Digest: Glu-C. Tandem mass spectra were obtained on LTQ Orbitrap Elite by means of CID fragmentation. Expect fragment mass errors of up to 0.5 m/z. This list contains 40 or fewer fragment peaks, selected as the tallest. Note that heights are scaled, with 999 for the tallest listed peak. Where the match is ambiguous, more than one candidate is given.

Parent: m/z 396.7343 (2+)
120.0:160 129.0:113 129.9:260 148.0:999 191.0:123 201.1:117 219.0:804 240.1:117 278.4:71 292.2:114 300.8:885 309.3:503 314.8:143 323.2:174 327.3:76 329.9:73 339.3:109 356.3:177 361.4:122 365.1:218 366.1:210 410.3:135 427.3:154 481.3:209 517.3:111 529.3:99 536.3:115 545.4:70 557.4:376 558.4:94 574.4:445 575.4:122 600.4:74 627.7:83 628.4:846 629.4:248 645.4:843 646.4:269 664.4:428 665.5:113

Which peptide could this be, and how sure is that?
KKVAFAE
Conf.: confident

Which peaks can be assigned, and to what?
| m/z | ion |
|---|---|
| 148.0 | y1 |
| 628.4 | b6-NH3 |
| 645.4 | b6 |
| 219.0 | y2 |
| 574.4 | b5 |
| 664.4 | y6 |
| 557.4 | b5-NH3 |
| 629.4 | b6-NH3 13C |
| 356.3 | b3 |
| 120.0 | imm(F) |
| 427.3 | b4 |
| 410.3 | b4-NH3 |
| 575.4 | b5 13C |
| 201.1 | y2-H2O |
| 240.1 | b2-NH3 |
| 536.3 | y5 |
| 665.5 | y6 13C |
| 339.3 | b3-NH3 |
| 558.4 | b5-NH3 13C |

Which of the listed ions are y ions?
y1, y2, y5 and y6.

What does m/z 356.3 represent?
Assignment for m/z 356.3: b3, i.e. the first 3 residues (KKV), charge 1+.

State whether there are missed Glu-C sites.
None.